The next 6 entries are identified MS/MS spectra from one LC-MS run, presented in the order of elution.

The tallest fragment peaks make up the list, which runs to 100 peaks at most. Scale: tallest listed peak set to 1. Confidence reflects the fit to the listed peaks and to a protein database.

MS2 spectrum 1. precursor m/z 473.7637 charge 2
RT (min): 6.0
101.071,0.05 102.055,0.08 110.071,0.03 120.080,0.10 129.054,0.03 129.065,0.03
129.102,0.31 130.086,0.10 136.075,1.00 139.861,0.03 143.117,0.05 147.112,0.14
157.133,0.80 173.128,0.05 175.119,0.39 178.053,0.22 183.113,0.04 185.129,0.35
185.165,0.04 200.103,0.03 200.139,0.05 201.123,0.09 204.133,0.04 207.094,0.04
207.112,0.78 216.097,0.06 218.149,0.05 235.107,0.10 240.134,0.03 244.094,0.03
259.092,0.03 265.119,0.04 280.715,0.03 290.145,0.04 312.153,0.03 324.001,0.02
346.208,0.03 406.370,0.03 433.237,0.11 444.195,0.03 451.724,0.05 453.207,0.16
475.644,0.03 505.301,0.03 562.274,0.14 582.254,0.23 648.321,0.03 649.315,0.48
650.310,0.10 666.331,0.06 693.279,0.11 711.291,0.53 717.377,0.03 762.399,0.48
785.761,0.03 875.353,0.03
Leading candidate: AIISESQAK (confident)
Peak annotations: 101.071 -> imm(Q); 102.055 -> imm(E); 129.102 -> y1-18; 130.086 -> y1-17; 147.112 -> y1; 157.133 -> a2; 185.129 -> b2; 200.139 -> y2-18; 201.123 -> y2-17; 218.149 -> y2; 346.208 -> y3; 433.237 -> y4; 562.274 -> y5; 649.315 -> y6; 762.399 -> y7

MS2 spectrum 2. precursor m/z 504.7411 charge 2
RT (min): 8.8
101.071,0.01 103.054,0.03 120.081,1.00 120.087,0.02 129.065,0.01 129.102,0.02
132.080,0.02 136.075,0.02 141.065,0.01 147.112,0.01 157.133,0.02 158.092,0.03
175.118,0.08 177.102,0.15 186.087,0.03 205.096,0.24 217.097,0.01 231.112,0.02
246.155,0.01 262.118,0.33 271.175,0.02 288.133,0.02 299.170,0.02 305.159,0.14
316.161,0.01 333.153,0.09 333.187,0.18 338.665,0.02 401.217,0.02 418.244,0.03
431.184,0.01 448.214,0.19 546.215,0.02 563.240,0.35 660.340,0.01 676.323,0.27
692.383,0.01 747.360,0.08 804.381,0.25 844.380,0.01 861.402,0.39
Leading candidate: FGGAIDDSAR (confident)
Peak annotations: 101.071 -> int GA-28; 120.081 -> imm(F); 129.065 -> int GA; 158.092 -> y1-17; 175.118 -> y1; 177.102 -> a2; 186.087 -> int GGA; 205.096 -> b2; 246.155 -> y2; 262.118 -> b3; 299.170 -> int GGAI; 305.159 -> a4; 316.161 -> y3-17; 333.153 -> b4; 333.187 -> y3; 338.665 -> y6^2; 431.184 -> y4-17; 448.214 -> y4; 546.215 -> y5-17; 563.240 -> y5; 676.323 -> y6; 747.360 -> y7; 804.381 -> y8; 844.380 -> y9-17; 861.402 -> y9

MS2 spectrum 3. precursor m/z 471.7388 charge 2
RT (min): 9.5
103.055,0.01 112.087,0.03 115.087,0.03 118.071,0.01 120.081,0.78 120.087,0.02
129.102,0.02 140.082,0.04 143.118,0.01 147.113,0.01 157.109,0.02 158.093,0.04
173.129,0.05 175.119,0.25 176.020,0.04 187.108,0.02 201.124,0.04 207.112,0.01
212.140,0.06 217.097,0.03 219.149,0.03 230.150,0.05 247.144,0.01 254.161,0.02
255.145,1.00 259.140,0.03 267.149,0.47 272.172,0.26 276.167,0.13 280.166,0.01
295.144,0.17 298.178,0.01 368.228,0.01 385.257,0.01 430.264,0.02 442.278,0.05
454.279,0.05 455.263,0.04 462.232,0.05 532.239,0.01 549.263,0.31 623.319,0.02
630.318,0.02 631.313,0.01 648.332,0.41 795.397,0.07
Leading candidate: FFVSGETR (confident)
Peak annotations: 112.087 -> imm(R-17); 120.081 -> imm(F); 157.109 -> y1-18; 158.093 -> y1-17; 175.119 -> y1; 187.108 -> int VS; 219.149 -> int FV-28; 247.144 -> int FV; 259.140 -> y2-17; 267.149 -> a2; 276.167 -> y2; 295.144 -> b2; 462.232 -> y4; 532.239 -> y5-17; 549.263 -> y5; 630.318 -> y6-18; 648.332 -> y6; 795.397 -> y7

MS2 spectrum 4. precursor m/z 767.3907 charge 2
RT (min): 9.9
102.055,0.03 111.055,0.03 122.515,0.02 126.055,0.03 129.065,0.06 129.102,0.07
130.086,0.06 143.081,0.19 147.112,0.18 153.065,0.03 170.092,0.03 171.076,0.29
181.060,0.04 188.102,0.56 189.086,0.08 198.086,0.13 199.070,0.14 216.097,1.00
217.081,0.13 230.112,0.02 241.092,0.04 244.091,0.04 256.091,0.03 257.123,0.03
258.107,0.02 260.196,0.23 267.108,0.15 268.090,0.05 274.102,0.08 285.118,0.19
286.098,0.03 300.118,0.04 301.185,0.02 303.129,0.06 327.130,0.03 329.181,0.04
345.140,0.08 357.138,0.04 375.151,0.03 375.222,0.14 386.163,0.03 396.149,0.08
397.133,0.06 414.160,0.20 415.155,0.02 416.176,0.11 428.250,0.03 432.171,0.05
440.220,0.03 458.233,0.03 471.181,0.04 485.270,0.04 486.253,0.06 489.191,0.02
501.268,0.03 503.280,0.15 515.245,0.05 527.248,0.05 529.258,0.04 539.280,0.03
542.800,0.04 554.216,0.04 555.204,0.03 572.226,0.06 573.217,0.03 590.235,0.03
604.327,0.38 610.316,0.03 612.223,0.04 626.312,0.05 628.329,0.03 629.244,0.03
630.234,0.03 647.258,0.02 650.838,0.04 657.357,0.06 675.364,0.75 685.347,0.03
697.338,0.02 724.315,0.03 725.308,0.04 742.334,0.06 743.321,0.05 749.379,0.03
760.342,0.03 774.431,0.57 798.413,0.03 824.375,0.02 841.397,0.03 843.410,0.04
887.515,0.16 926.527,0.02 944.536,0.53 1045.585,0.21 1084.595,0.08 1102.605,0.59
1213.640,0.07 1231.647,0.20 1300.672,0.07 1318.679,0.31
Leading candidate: NTSEGTGLVATQDIK (confident)
Peak annotations: 102.055 -> imm(E); 129.102 -> y1-18; 130.086 -> y1-17; 147.112 -> y1; 171.076 -> int TS-18; 188.102 -> a2; 189.086 -> int TS; 198.086 -> b2-18; 199.070 -> b2-17; 216.097 -> b2; 217.081 -> int SE; 230.112 -> int TQ; 244.091 -> int QD; 256.091 -> int SEG-18; 260.196 -> y2; 274.102 -> int SEG; 285.118 -> b3-18; 303.129 -> b3; 327.130 -> int TQD-18; 329.181 -> int GTGL; 345.140 -> int TQD; 375.151 -> int TSEG; 375.222 -> y3; 414.160 -> b4-18; 416.176 -> int ATQD; 432.171 -> b4; 471.181 -> b5-18; 485.270 -> y4-18; 486.253 -> y4-17; 489.191 -> b5; 503.280 -> y4; 542.800 -> y11-18^2; 572.226 -> b6-18; 573.217 -> b6-17; 590.235 -> b6; 604.327 -> y5; 629.244 -> b7-18; 630.234 -> b7-17; 647.258 -> b7; 650.838 -> y13-18^2; 657.357 -> y6-18; 675.364 -> y6; 742.334 -> b8-18; 743.321 -> b8-17; 760.342 -> b8; 774.431 -> y7; 841.397 -> b9-18; 887.515 -> y8; 926.527 -> y9-18; 944.536 -> y9; 1045.585 -> y10; 1084.595 -> y11-18; 1102.605 -> y11; 1213.640 -> y12-18; 1231.647 -> y12; 1300.672 -> y13-18; 1318.679 -> y13

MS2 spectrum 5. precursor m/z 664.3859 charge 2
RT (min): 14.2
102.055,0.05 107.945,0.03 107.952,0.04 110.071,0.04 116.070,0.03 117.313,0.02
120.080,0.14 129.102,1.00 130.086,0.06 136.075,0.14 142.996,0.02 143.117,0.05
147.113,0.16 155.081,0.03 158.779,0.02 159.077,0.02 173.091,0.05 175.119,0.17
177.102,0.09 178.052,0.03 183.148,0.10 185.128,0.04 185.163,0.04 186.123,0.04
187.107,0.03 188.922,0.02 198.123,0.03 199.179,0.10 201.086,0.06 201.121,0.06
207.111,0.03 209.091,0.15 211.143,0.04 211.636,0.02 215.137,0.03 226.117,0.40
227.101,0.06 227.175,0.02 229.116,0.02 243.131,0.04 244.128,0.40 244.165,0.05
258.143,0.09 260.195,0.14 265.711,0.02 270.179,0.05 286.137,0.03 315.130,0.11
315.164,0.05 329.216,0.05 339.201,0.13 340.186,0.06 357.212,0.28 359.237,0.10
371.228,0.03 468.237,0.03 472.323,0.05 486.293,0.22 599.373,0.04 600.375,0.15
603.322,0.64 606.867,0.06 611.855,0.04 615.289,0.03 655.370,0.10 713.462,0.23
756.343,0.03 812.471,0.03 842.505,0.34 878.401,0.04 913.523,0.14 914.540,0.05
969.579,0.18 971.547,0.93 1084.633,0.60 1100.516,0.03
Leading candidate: DKIEEIQLALR (fairly confident)
Peak annotations: 102.055 -> imm(E); 175.119 -> y1; 185.128 -> int LA; 215.137 -> int IE-28; 226.117 -> b2-18; 227.101 -> b2-17; 243.131 -> int IE; 244.128 -> b2; 329.216 -> a3; 339.201 -> b3-18; 340.186 -> b3-17; 357.212 -> b3; 359.237 -> y3; 371.228 -> int KIE; 468.237 -> b4-18; 472.323 -> y4; 600.375 -> y5; 606.867 -> y10^2; 615.289 -> b5; 655.370 -> precursor-18^2; 713.462 -> y6; 842.505 -> y7; 971.547 -> y8; 1084.633 -> y9

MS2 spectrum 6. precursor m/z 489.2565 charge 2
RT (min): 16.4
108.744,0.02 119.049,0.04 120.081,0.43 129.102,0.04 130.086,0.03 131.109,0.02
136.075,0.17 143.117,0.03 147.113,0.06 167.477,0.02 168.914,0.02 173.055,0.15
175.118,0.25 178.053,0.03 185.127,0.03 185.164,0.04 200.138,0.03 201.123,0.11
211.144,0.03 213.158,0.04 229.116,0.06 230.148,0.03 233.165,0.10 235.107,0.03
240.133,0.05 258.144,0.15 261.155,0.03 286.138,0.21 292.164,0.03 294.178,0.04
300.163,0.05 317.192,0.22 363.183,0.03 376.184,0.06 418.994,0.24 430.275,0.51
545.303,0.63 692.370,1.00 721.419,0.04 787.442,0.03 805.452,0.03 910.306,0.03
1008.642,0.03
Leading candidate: DGLFDIAAR (confident)
Peak annotations: 120.081 -> imm(F); 173.055 -> b2; 175.118 -> y1; 185.127 -> int IA; 201.123 -> int DI-28; 229.116 -> int DI; 258.144 -> a3; 286.138 -> b3; 300.163 -> y3-17; 317.192 -> y3; 376.184 -> int LFD; 430.275 -> y4; 545.303 -> y5; 692.370 -> y6; 787.442 -> y7-18; 805.452 -> y7

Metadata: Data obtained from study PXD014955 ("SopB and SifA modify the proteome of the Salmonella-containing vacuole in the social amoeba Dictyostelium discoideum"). The study covers Dictyostelium discoideum and Salmonella enterica subsp. enterica serovar Typhimurium str. 14028S. Conditions of this sample: fraction: gel slice 4. The protein sample was treated with trypsin for digestion. Setup: Q Exactive, HCD.